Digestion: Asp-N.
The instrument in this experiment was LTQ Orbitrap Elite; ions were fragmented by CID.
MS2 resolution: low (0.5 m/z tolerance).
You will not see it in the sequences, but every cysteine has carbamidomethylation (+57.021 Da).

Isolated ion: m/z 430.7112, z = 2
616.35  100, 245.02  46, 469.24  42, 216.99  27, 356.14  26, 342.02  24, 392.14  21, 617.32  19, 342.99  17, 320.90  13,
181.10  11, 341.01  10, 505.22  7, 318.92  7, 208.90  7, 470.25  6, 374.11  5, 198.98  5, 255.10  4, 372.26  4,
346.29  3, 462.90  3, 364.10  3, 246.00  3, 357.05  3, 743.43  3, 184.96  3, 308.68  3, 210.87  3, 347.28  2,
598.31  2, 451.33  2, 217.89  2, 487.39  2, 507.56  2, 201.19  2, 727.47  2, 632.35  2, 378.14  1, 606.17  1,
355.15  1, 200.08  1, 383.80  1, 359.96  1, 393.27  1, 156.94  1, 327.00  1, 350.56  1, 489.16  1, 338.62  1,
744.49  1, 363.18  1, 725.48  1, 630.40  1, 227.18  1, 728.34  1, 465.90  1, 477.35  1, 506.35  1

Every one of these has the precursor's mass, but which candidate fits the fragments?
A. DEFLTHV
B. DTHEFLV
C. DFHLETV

Pick A, DEFLTHV.

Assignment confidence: 99%
Ion assignments: 255.10: y2 +HV, 356.14: y3 +T, 469.24: y4 +L, 616.35: y5 +F, 308.68: y5 2+, 245.02: b2 +DE, 392.14: b3 +F, 505.22: b4 +L, 743.43: b6 +TH, 451.33: y4-H2O, 598.31: y5-H2O, 374.11: b3-H2O, 216.99: a2, 364.10: a3, 357.05: y3 13C, 393.27: b3 13C, 470.25: y4 13C, 506.35: b4 13C, 617.32: y5 13C, 744.49: b6 13C